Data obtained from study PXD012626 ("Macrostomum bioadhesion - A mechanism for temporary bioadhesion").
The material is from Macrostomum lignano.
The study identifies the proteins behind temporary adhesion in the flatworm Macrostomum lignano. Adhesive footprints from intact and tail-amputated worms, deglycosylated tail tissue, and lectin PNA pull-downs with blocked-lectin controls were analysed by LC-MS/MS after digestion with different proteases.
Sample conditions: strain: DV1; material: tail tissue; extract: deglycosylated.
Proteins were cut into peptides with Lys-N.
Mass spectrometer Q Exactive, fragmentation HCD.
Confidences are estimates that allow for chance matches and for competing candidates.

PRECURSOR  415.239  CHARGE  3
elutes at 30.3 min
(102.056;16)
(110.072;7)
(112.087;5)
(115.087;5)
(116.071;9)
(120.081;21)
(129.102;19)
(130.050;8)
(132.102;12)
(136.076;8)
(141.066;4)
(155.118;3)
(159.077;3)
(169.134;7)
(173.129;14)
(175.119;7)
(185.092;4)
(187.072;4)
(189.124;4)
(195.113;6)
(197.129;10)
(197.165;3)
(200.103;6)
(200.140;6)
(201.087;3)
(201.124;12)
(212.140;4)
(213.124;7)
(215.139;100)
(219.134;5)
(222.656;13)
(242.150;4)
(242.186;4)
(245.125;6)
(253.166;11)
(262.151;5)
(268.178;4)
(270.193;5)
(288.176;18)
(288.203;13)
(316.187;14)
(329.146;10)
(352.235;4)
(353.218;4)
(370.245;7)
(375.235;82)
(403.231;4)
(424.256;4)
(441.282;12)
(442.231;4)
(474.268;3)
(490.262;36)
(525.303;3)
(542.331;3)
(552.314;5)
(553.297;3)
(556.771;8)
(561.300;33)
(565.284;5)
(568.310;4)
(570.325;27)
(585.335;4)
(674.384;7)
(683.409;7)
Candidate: KLQAEIADLRS
Probability correct: 0.99
Mods: none | Theoretical neutral mass: 1242.6932 Da | Bonds covered: 8 of 10 | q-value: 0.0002 | Observed mass: 1242.695 Da | Residues whose order the peaks leave open: K1-L2, R10-S11
Peak labels: 262.151: y2 | 375.235: y3 | 490.262: y4 | 561.300: y5 | 674.384: y6 | 242.186: b2 | 370.245: b3 | 441.282: b4 | 570.325: b5 | 683.409: b6 | 245.125: y2-NH3 | 352.235: b3-H2O | 353.218: b3-NH3 | 424.256: b4-NH3 | 212.140: b4-H2O++ | 552.314: b5-H2O | 553.297: b5-NH3 | 542.331: a5 | 329.146: int QAE | 442.231: int LQAE | 102.056: immonium E | 112.087: immonium R-NH3